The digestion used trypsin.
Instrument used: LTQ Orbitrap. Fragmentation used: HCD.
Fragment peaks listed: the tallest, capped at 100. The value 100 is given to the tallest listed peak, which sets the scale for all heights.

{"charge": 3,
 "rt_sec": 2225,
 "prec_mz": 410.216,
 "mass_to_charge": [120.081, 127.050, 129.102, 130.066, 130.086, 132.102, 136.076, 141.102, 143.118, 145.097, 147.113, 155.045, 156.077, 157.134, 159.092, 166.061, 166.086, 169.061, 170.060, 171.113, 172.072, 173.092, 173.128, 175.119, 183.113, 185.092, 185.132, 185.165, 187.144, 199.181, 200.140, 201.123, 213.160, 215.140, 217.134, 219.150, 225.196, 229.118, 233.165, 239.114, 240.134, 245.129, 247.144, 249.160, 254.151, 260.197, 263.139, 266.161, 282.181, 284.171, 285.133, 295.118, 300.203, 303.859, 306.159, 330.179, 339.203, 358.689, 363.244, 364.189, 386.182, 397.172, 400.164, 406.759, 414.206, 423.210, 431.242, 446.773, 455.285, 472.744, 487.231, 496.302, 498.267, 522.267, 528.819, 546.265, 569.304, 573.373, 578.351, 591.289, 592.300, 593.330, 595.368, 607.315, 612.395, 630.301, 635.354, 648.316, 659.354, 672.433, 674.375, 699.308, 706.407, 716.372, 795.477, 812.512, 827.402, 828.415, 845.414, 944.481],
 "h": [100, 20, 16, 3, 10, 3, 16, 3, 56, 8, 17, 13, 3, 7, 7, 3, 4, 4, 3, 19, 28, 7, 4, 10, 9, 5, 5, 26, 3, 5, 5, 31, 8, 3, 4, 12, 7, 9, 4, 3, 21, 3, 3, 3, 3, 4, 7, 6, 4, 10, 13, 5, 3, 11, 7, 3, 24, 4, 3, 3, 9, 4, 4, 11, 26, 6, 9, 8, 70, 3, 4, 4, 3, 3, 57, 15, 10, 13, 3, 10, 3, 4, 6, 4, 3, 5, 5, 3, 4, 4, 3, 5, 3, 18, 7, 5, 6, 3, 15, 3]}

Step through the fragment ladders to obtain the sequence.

The 3+ precursor ion, m/z 410.216, has neutral mass 1227.626 Da.

From a start of water plus a proton (19.018), the y ions read from the C-terminal end:
y1 147.113: +128.095 = K
y2 284.171: +137.058 = H
y3 431.242: +147.071 = F
y4 546.265: +115.023 = D
y5 659.354: +113.089 = L/I
y6 716.372: +57.018 = G
y7 845.414: +129.042 = E
y8 944.481: +99.067 = V
MH+ - last y ion: 284.15 = a mass that would fit Q + R

What the steps support is [gap 284.15]VEGLDFHK; they leave the rest open. Each L may be isoleucine.

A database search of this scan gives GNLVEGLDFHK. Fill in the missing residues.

GNL accounts for the 284.15 gap (calc. 284.148).
The peptide's calculated mass is 1227.625 Da.

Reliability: 0.99
Peaks accounted for: immonium F (120.08); y1-H2O (129.10); y1-NH3 (130.09); y1 (147.11); b2-NH3 (155.05); b2 (172.07); y2-H2O (266.16); y2 (284.17); y5²⁺ (330.18); y6²⁺ (358.69); internal DFH (400.16); y7²⁺ (423.21); y3 (431.24); y8²⁺ (472.74); y4 (546.27); y5 (659.35); y6 (716.37); y7-H2O (827.40); y7 (845.41); y8 (944.48)